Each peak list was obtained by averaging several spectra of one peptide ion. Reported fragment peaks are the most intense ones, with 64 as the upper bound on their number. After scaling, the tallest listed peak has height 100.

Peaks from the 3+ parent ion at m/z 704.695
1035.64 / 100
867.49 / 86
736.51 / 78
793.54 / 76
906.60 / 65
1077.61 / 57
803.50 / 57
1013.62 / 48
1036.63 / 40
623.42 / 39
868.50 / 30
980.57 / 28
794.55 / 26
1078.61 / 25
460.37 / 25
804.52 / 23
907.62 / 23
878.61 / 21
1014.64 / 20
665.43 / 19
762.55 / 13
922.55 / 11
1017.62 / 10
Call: SGLIDHLGIEPLMM[Oxidation]EALEK
P(correct): 80%
Other possibilities: SGLIDHLGIEPLM[Oxidation]MEALEK 15%
Too few site-determining ions to place the modification firmly.
Peak identities (top candidate):
460.37: y4
623.42: b6 or b12++
736.51: b7 or y6
762.55: b14++
793.54: b8
794.55: b8 13C
867.49: y7
868.50: y7 13C
878.61: a9
906.60: b9
907.62: b9 13C
980.57: y8
1017.62: b10-H2O
1035.64: b10
1036.63: b10 13C
1077.61: y9
1078.61: y9 13C

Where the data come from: Derived from Zea mays. The spectra were recorded with HCD fragmentation. Fragment tolerance: 0.5 m/z.